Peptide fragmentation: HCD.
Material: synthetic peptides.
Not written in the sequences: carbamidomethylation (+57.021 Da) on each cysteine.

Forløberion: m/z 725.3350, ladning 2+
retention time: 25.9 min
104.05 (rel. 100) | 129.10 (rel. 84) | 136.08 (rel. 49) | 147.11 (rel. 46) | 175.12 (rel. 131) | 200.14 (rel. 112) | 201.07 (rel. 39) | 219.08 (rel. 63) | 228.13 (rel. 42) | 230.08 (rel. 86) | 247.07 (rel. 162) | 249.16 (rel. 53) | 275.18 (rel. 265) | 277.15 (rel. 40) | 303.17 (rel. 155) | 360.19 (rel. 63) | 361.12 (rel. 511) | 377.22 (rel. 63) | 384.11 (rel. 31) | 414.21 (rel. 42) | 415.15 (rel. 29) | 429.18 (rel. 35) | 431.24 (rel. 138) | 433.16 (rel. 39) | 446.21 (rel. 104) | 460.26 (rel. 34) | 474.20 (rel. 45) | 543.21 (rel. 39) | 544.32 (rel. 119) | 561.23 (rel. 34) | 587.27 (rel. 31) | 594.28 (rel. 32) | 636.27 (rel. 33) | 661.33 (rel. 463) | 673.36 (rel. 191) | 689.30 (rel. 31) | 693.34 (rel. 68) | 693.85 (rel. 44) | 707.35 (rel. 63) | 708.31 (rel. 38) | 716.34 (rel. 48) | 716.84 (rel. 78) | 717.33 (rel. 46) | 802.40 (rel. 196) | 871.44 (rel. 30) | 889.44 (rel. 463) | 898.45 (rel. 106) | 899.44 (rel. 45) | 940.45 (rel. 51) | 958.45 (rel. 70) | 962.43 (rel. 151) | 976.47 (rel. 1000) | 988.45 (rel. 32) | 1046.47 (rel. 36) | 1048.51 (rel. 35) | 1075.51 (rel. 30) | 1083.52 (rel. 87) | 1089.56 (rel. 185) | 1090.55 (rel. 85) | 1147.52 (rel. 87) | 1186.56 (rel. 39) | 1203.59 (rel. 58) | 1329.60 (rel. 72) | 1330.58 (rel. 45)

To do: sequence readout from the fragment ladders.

In neutral form, the 2+ precursor at m/z 725.3350 has a mass of 1448.655 Da.

y series (read from the C-terminus; start 19.018, water plus a proton):
y1 175.12: +156.10 = R
y2 303.17: +128.05 = Q
y3 431.24: +128.07 = Q
y4 544.32: +113.08 = L/I
y5 673.36: +129.04 = E
y6 802.40: +129.04 = E
y7 889.44: +87.04 = S
y8 976.47: +87.03 = S
y9 1089.56: +113.09 = L/I
y10 1203.59: +114.03 = N
From the final y ion to the full peptide (MH+): 246.07 = a gap (could be D + M, in either order)

The b ladder begins at 1.007 (a proton) and is read from the N-terminus:
b2 247.07: +246.06 = a gap (could be D + M, in either order)
b3 361.12: +114.05 = N
b4 474.20: +113.08 = L/I
b5 561.23: +87.03 = S

Combined: <246.06>NLSSEELQQR. These steps give only the mass of each gap. Leu and Ile weigh the same, so both are written L.

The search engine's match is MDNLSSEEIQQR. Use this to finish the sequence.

MD weighs 246.067, for the gap of 246.06.
The whole peptide comes to 1448.657 Da, against 1448.655 measured.

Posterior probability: 0.99
Peak identities:
104.05 → imm(M)
175.12 → y1
200.14 → internal NL-28
219.08 → a2
228.13 → internal NL
230.08 → internal DN
247.07 → b2
303.17 → y2
361.12 → b3
414.21 → y3-17
431.24 → y3
433.16 → internal SSEE
446.21 → a4
474.20 → b4
544.32 → y4
561.23 → b5
673.36 → y5
802.40 → y6
889.44 → y7
958.45 → y8-18
976.47 → y8
1089.56 → y9
1186.56 → y10-17
1203.59 → y10